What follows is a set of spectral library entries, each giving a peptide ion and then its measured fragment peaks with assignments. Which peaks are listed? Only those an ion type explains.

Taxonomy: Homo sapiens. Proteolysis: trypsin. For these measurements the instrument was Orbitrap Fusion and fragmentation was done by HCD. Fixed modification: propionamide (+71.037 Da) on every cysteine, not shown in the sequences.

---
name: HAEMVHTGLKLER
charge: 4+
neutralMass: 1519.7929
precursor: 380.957
m_z: [110.072, 112.087, 175.119, 181.109, 209.104, 237.137, 304.163, 320.137, 338.146, 417.247, 469.189, 545.343, 568.260]
intensity: [999, 28, 169, 61, 98, 36, 143, 38, 55, 164, 47, 35, 74]
annotation: ["imm. H", "imm. R-NH3", "y1", "a2", "b2", "internal VH", "y2", "b3-H2O", "b3", "y3", "b4", "y4", "b5"]
Confidence: very strong

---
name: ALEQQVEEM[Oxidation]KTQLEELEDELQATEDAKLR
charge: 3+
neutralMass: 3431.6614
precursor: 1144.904
m_z: [240.098, 242.151, 243.135, 257.127, 258.110, 288.203, 314.173, 442.232, 487.336, 570.290, 602.365, 669.358, 731.409, 832.455, 903.491, 927.443, 1014.528, 1031.552, 1255.663, 1273.669, 1388.697, 1389.703, 1517.754, 1630.822]
intensity: [225, 178, 151, 189, 210, 206, 249, 195, 549, 184, 156, 170, 227, 654, 999, 211, 232, 871, 125, 151, 356, 360, 407, 183]
annotation: ["internal EQ-H2O", "internal QL", "internal LE", "internal QQ", "internal EQ", "y2", "b3", "b4", "y4", "b5", "y5", "b6", "y6", "y7", "y8", "b8", "y9-NH3", "y9", "y11-H2O", "y11", "y12", "y12 iso1", "y13", "y14"]
Confidence: very strong

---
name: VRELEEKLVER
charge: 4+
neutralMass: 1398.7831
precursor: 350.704
m_z: [102.056, 112.088, 120.081, 157.109, 158.093, 175.119, 239.151, 256.177, 286.152, 287.134, 304.162, 357.225, 368.194, 385.220, 399.237, 403.231, 470.308, 498.309, 516.316, 528.281, 644.412]
intensity: [881, 169, 112, 110, 68, 831, 621, 367, 138, 107, 670, 340, 72, 628, 97, 999, 141, 180, 898, 128, 135]
annotation: ["imm. E", "imm. R-NH3", "b2-NH3^2", "y1-H2O", "y1-NH3", "y1", "b2-NH3", "b2", "y2-H2O", "y2-NH3", "y2", "a3", "b3-NH3", "b3", "internal REL", "y3", "a4", "b4", "y4", "internal RELE", "y5"]
Confidence: very strong